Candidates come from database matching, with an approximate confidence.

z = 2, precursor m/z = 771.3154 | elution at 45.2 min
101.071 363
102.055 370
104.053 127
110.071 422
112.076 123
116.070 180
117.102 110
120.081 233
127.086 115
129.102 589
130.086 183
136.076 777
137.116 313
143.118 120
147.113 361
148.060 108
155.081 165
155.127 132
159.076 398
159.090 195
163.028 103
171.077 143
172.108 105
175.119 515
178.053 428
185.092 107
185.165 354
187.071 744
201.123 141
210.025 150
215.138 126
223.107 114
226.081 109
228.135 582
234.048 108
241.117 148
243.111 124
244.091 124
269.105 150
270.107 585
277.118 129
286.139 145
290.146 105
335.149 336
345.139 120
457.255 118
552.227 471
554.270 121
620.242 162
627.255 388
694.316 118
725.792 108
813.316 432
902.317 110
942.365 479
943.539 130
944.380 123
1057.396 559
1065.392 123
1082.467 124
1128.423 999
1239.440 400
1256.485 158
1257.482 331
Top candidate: N(deam)AVQADEGEYEC(cam)R (confident)
Mods: deamidation on N1 and carbamidomethylation on C12
Formula: C61H92N18O27S
Matched intensity: 42%
Source protein: Nectin-4 (NECTIN4, Q96NY8)
Residues: 116-128
Protein's organism: Homo sapiens
Precursor neutral mass: 1540.616 Da
Fragment annotation:
- 1128.423: y9
- 136.076: imm. Y
- 187.071: b2
- 1057.396: y8
- 175.119: y1
- 942.365: y7
- 813.316: y6
- 1239.440: y10-NH3
- 159.076: a2
- 627.255: y4
- 102.055: imm. E
- 101.071: imm. Q
- 335.149: y2
- 1256.485: y10
- 286.139: b3

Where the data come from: The origin of the sample is Homo sapiens. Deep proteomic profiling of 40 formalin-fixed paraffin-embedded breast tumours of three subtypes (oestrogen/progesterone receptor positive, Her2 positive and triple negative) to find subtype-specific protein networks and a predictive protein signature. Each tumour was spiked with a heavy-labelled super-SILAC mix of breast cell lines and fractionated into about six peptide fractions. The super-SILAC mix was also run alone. Experimental condition: material: breast tumour tissue (FFPE) spiked with super-SILAC mix. Digestion was done with trypsin. Fragmentation: HCD.